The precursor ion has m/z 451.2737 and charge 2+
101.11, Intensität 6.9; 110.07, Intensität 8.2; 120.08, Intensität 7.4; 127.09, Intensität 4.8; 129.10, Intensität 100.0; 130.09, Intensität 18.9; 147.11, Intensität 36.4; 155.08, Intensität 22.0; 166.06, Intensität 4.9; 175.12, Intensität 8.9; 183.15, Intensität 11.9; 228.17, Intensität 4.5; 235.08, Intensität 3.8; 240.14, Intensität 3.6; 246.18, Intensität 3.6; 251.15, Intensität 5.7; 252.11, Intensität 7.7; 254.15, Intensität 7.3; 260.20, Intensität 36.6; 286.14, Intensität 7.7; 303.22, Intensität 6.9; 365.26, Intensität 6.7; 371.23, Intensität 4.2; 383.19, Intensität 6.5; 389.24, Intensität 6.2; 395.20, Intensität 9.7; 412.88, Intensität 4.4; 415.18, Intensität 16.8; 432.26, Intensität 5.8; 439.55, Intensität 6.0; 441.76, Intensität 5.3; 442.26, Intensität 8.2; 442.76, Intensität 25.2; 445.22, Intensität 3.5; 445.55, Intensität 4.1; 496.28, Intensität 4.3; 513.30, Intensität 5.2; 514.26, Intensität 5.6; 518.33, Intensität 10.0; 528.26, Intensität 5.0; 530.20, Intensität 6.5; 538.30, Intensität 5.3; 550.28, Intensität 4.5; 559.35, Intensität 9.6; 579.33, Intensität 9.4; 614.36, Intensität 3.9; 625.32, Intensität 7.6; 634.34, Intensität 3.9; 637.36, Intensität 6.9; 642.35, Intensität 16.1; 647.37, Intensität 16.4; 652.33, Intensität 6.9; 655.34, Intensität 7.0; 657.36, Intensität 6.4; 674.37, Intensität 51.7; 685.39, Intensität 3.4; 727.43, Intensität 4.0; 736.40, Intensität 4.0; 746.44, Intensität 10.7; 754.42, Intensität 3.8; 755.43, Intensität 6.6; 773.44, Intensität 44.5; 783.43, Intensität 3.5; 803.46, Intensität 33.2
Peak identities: a1 (101.11), y1-H2O (129.10), y1-NH3 (130.09), y1 (147.11), b2 (228.17), y2 (260.20), int(VDA) (286.14), y3-H2O (371.23), y3 (389.24), int(DAVE) (415.18), parent-H2O^2 (442.26), parent-NH3^2 (442.76), b5-NH3 (496.28), b5 (513.30), y5 (559.35), b6-NH3 (625.32), b6 (642.35), y6 (674.37), a7 (727.43), b7 (755.43), y7 (773.44)
Putative peptide: KVDAVEIK
Reliability: confident
Mods: none | Error: +5.3 ppm | Intensity explained: 57% | Bonds covered: 6 of 7 | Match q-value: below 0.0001 | Source protein: Archaeal glutamate synthase [NADPH] (MMP0496, Q6LZX7) | Taxon: Methanococcus maripaludis | Measured neutral mass: 900.533 Da

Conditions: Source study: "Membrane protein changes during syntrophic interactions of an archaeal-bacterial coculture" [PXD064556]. The study covers Nitratidesulfovibrio vulgaris str. Hildenborough and Methanococcus maripaludis S2. Sample details: treatment: monoculture; material: whole cells; medium: CCMA medium, anaerobic, 37 °C; time: stationary phase. The protease used was trypsin. Note that the data were acquired on Orbitrap Exploris 480 with HCD fragmentation.